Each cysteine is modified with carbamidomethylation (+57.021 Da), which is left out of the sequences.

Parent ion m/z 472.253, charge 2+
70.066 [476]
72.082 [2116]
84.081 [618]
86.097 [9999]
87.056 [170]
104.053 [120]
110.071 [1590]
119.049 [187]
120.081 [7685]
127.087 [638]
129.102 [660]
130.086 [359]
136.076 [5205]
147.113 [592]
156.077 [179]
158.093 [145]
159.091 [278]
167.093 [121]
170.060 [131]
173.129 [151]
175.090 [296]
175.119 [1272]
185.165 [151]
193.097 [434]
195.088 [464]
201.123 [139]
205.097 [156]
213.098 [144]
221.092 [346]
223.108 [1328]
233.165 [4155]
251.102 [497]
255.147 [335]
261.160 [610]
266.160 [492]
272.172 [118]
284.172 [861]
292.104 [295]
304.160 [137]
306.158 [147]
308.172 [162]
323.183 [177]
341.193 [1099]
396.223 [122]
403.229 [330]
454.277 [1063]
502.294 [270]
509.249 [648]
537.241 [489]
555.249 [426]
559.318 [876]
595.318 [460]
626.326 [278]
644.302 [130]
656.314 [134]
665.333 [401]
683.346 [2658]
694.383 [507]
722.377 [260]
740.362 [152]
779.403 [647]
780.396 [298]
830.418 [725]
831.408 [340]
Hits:
1. LFGGDIGHK, high
PTMs: none; Calculated monoisotopic mass: 942.4923 Da; Matched intensity: 62%; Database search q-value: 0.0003; Protein: Bet v I/Major latex protein domain-containing protein (LOC100500325, C6T1D7); Organism: Glycine max; Order taken from the database: G4-D5
Fragment assignments:
70.066 [476] n/a
72.082 [2116] n/a
84.081 [618] K-NH3 immonium
86.097 [9999] L/I immonium
87.056 [170] n/a
104.053 [120] n/a
110.071 [1590] H immonium
119.049 [187] n/a
120.081 [7685] F immonium
127.087 [638] n/a
129.102 [660] y1-H2O
130.086 [359] y1-NH3
136.076 [5205] n/a
147.113 [592] y1
156.077 [179] n/a
158.093 [145] n/a
159.091 [278] n/a
167.093 [121] internal GH-CO
170.060 [131] n/a
173.129 [151] n/a
175.090 [296] n/a
175.119 [1272] n/a
185.165 [151] n/a
193.097 [434] n/a
195.088 [464] internal GH
201.123 [139] n/a
205.097 [156] internal FG
213.098 [144] n/a
221.092 [346] n/a
223.108 [1328] n/a
233.165 [4155] a2
251.102 [497] n/a
255.147 [335] n/a
261.160 [610] b2
266.160 [492] y2-H2O
272.172 [118] n/a
284.172 [861] y2
292.104 [295] n/a
304.160 [137] n/a
306.158 [147] n/a
308.172 [162] internal IGH
323.183 [177] y3-H2O
341.193 [1099] y3
396.223 [122] n/a
403.229 [330] n/a
454.277 [1063] y4
502.294 [270] n/a
509.249 [648] n/a
537.241 [489] n/a
555.249 [426] n/a
559.318 [876] n/a
595.318 [460] n/a
626.326 [278] y6
644.302 [130] n/a
656.314 [134] n/a
665.333 [401] y7-H2O
683.346 [2658] y7
694.383 [507] n/a
722.377 [260] n/a
740.362 [152] n/a
779.403 [647] n/a
780.396 [298] n/a
830.418 [725] y8
831.408 [340] n/a

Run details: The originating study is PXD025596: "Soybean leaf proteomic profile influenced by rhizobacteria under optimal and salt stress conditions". The sample was taken from Glycine max. Sample conditions: material: leaf; setting: growth chamber, vermiculite; time: 28 days after planting. Protein cleavage by trypsin. The measurements were made on Q Exactive HF.